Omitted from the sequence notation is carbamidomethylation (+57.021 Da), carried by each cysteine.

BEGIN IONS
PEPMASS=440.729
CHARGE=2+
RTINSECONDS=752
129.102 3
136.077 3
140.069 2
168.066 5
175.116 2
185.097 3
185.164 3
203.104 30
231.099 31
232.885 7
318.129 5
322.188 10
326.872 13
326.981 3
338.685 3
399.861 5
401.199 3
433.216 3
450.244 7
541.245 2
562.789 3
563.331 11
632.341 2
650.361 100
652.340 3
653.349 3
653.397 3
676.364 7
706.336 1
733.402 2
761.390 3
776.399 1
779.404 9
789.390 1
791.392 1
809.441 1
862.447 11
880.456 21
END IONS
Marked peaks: y1 +R (175.12) | y2 +F (322.19) | y3 +Q (450.24) | y4 +L (563.33) | y5 +S (650.36) | y6 +E (779.40) | b2 +TE (231.10) | b3 +S (318.13) | b6 +LQF (706.34) | y3-NH3 (433.22) | y5-H2O (632.34) | y6-H2O (761.39) | a2 (203.10) | prec (880.46)
Candidates:
1. TESLQFR	secure, 99%
Molecular formula: C38H61N11O13
Monoisotopic mass: 879.4450 Da
Share of listed intensity explained: 72%
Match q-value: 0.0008

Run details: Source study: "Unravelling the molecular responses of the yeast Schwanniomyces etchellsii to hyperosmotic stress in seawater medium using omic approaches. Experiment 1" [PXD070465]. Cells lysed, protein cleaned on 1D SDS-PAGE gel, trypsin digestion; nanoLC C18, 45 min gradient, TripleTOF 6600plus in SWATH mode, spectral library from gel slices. The digesting enzyme was trypsin. MS instrument: TripleTOF 6600+.